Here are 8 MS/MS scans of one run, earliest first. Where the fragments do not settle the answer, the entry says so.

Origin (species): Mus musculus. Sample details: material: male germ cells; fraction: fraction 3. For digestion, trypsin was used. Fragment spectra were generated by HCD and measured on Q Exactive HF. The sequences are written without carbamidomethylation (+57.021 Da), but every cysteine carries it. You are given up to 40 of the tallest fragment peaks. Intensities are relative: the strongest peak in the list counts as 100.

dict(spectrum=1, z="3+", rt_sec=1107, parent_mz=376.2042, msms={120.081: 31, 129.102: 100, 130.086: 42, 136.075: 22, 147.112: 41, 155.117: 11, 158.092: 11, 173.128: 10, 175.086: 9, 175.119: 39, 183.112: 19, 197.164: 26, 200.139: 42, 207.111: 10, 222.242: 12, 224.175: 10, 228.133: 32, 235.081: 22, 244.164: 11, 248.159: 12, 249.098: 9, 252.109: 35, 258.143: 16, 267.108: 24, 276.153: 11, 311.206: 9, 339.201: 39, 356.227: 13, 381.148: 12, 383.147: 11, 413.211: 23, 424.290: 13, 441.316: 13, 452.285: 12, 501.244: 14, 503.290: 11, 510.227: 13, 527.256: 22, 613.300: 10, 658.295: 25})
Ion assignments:
m/z 147.112: y1
m/z 276.153: y2
m/z 413.211: y3
m/z 207.111: y3^2
m/z 527.256: y4
m/z 658.295: y5
m/z 356.227: b3
m/z 129.102: y1-18
m/z 130.086: y1-17
m/z 258.143: y2-18
m/z 510.227: y4-17
m/z 224.175: b2-18
m/z 339.201: b3-17
m/z 452.285: b4-17
m/z 381.148: internal-NHE
m/z 383.147: internal-MNH
Assignment: KINIMNHEK [firm, 99%]
Elemental formula: C48H83N15O14S; Calculated monoisotopic mass: 1125.5965 Da; Error: -5.0 ppm; Explained intensity: 47%; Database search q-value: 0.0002; Measured neutral mass: 1125.591 Da

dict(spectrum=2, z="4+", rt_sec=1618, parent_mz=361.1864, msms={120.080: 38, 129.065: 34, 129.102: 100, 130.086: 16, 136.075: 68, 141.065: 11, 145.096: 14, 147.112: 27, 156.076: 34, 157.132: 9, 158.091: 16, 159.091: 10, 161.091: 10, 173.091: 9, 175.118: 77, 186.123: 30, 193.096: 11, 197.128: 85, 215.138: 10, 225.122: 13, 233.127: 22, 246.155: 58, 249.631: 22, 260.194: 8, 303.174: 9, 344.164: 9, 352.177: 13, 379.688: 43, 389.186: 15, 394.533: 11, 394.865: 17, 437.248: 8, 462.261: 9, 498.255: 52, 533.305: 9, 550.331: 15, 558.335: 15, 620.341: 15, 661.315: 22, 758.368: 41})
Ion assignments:
m/z 175.118: y1
m/z 498.255: y3
m/z 249.631: y3^2
m/z 661.315: y4
m/z 758.368: y5
m/z 379.688: y5^2
m/z 158.091: y1-17
m/z 225.122: b2-18
m/z 215.138: a2
m/z 136.075: Y immonium
m/z 159.091: W immonium
Assignment: ELQQGKPYHWR [good, 90%]
Elemental formula: C66H96N20O17; Calculated monoisotopic mass: 1440.7262 Da; Error: -6.7 ppm; Explained intensity: 36%; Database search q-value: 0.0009; Measured neutral mass: 1440.716 Da

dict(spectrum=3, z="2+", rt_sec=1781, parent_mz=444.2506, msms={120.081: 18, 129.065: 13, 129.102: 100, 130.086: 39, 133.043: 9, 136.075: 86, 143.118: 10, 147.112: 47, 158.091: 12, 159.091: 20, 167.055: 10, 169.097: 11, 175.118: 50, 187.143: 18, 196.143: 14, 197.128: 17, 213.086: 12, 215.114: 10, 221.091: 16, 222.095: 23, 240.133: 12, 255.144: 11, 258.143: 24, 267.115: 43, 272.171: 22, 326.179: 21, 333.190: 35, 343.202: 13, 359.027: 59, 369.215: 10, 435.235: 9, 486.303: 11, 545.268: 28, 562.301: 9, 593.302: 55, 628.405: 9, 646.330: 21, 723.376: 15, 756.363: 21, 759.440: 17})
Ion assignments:
m/z 147.112: y1
m/z 333.190: y2
m/z 545.268: y4
m/z 129.102: y1-18
m/z 130.086: y1-17
m/z 723.376: b6-18
m/z 159.091: W immonium
Assignment: KTLPDWK [good, 95%]
Elemental formula: C42H66N10O11; Calculated monoisotopic mass: 886.4913 Da; Error: -5.2 ppm; Explained intensity: 29%; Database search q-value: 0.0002; Measured neutral mass: 886.487 Da

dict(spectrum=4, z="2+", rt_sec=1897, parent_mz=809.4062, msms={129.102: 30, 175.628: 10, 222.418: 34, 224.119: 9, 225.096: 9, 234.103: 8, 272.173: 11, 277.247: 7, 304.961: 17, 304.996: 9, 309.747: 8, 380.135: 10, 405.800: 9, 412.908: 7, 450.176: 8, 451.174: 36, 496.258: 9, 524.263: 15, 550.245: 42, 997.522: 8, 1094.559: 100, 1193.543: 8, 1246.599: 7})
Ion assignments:
m/z 272.173: y2
m/z 997.522: y9
m/z 1094.559: y10
m/z 524.263: b4
Assignment: WLSHPVSNEQPAPR [tentative, 60%]; or something unlisted [tentative, 40%]
Measured neutral mass: 1616.798 Da

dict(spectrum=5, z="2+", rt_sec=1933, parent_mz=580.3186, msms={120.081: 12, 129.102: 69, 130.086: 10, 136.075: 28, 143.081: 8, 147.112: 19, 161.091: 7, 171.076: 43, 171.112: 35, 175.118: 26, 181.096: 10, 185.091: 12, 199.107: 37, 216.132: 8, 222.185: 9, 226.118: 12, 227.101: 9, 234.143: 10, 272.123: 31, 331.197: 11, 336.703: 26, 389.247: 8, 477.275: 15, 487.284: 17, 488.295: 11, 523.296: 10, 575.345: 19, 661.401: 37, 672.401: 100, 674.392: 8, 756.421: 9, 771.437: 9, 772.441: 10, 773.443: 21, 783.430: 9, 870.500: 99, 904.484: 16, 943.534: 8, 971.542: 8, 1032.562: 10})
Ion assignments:
m/z 175.118: y1
m/z 389.247: y3
m/z 575.345: y5
m/z 672.401: y6
m/z 336.703: y6^2
m/z 773.443: y7
m/z 870.500: y8
m/z 971.542: y9
m/z 756.421: y7-17
m/z 477.275: y9-18^2
m/z 171.076: b2-18
m/z 272.123: b3-18
m/z 161.091: a2
m/z 171.112: internal-TP-28
m/z 181.096: internal-TP-18
m/z 185.091: internal-PS
m/z 199.107: internal-TP
Assignment: STTPTPSVITR [firm, 99%]
Elemental formula: C49H86N14O18; Calculated monoisotopic mass: 1158.6245 Da; Error: -1.6 ppm; Explained intensity: 59%; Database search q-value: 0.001; Measured neutral mass: 1158.623 Da

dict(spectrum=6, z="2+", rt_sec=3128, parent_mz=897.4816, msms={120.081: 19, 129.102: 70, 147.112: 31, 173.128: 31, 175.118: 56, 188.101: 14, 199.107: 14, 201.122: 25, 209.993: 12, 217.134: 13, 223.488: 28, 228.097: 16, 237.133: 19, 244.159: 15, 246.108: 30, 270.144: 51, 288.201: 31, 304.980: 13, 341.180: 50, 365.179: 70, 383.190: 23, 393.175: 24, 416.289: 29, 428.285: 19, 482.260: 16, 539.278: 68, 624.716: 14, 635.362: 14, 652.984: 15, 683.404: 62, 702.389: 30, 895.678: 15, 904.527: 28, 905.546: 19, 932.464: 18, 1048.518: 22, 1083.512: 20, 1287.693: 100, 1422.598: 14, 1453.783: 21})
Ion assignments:
m/z 147.112: y1
m/z 428.285: y4
m/z 683.404: y7
m/z 1453.783: y15
m/z 199.107: b2
m/z 270.144: b3
m/z 341.180: b4
m/z 129.102: y1-18
Assignment: TPAAPETSTAALPSAPALK [good, 90%]
Elemental formula: C79H132N20O27; Calculated monoisotopic mass: 1792.9571 Da; Error: -4.7 ppm; Explained intensity: 27%; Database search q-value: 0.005; Measured neutral mass: 1792.949 Da

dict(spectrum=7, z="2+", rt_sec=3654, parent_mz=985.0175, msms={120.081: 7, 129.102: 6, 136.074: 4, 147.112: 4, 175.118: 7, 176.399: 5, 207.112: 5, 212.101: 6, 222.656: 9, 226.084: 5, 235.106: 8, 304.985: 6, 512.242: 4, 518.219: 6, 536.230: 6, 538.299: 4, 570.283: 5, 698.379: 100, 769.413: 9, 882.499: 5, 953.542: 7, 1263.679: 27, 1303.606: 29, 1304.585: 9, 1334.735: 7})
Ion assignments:
m/z 147.112: y1
m/z 698.379: y6
m/z 769.413: y7
m/z 882.499: y8
m/z 953.542: y9
m/z 1334.735: y13
m/z 235.106: b2
m/z 536.230: b5
m/z 129.102: y1-18
m/z 518.219: b5-18
m/z 207.112: a2
m/z 212.101: internal-PN
m/z 120.081: F immonium
Assignment: SFETAVAPNVALAPPTQQK [good, 90%]
Elemental formula: C88H141N23O28; Calculated monoisotopic mass: 1968.0316 Da; Error: -5.7 ppm; Explained intensity: 61%; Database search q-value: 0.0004; Measured neutral mass: 1968.020 Da

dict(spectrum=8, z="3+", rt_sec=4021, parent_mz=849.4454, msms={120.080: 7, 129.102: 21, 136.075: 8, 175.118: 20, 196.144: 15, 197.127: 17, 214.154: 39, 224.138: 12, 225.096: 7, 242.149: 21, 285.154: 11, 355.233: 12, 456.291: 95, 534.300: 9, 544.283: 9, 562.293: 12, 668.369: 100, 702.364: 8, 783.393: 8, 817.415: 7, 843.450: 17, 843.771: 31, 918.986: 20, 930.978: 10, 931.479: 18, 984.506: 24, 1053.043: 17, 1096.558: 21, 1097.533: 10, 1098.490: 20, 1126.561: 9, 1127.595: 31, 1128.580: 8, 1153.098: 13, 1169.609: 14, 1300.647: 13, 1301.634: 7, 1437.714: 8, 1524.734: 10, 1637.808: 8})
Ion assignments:
m/z 175.118: y1
m/z 456.291: y4
m/z 668.369: y6
m/z 783.393: y7
m/z 1126.561: y10
m/z 918.986: y17^2
m/z 984.506: y18^2
m/z 1053.043: y19^2
m/z 1096.558: y20^2
m/z 1153.098: y21^2
m/z 242.149: b2
m/z 355.233: b3
m/z 224.138: b2-18
m/z 562.293: b5-17
m/z 702.364: b13-17^2
m/z 817.415: b15-17^2
m/z 930.978: b17-18^2
m/z 931.479: b17-17^2
m/z 214.154: a2
m/z 843.450: precursor-18^3
m/z 843.771: precursor-17^3
m/z 225.096: internal-SH
Assignment: QLLSHMGSTRPLVTELDPDAPIR [good, 90%]
Elemental formula: C110H184N32O35S; Calculated monoisotopic mass: 2545.3323 Da; Error: -7.0 ppm; Explained intensity: 70%; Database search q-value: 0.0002; Measured neutral mass: 2545.314 Da